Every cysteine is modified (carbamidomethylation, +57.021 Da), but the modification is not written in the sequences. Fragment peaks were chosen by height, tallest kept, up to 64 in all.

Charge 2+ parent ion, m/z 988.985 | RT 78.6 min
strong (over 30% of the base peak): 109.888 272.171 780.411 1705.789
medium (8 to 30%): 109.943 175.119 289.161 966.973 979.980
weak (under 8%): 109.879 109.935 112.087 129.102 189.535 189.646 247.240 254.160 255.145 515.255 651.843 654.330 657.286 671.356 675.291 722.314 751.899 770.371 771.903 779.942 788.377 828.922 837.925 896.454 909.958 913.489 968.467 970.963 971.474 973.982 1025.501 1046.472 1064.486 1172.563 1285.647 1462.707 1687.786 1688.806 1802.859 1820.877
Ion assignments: 175.12 -> y(1) +R | 289.16 -> y(2) +N | 515.26 -> y(4) +PE | 671.36 -> y(5) +R | 913.49 -> y(7) +LE | 651.84 -> y(10)(2+) +LFE | 751.90 -> y(12)(2+) +SI | 780.41 -> y(13)(2+) +G | 837.93 -> y(14)(2+) +N[+0.9840] | 909.96 -> y(16)(2+) +GS | 675.29 -> b(8) | 788.38 -> b(9) +L | 1064.49 -> b(11) +FE | 1462.71 -> b(14) +LER | 1688.81 -> b(16) +PE | 1802.86 -> b(17) +N | 654.33 -> y(5)-NH3 | 896.45 -> y(7)-NH3 | 1025.50 -> y(8)-NH3 | 1172.56 -> y(9)-NH3 | 1285.65 -> y(10)-NH3 | 771.90 -> y(13)-NH3(2+) | 828.92 -> y(14)-H2O(2+) | 657.29 -> b(8)-H2O | 770.37 -> b(9)-H2O | 1046.47 -> b(11)-H2O | 979.98 -> precursor-H2O(2+) | 112.09 -> imm(R-NH3)
Assignment: TGGSN[+0.9840]GSILFELERPENR
How sure: 99%
Could also be: -
Explained intensity: 36%; Bonds covered: 11 of 17; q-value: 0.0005; Observed mass: 1975.955 Da

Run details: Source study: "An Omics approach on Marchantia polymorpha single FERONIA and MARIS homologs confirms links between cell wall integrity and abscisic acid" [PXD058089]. Species of origin: Marchantia polymorpha. Sample conditions: run type: fraction series; material: thallus with rhizoids; pooled conditions: Tak-1, Tak-2, Mpfer-1, Mpmri-1; extract: strong cation exchange fractionation; fraction: SCX fraction 8. Enzymatic digestion was performed using trypsin. The instrument in this experiment was Q Exactive Plus; ions were fragmented by HCD.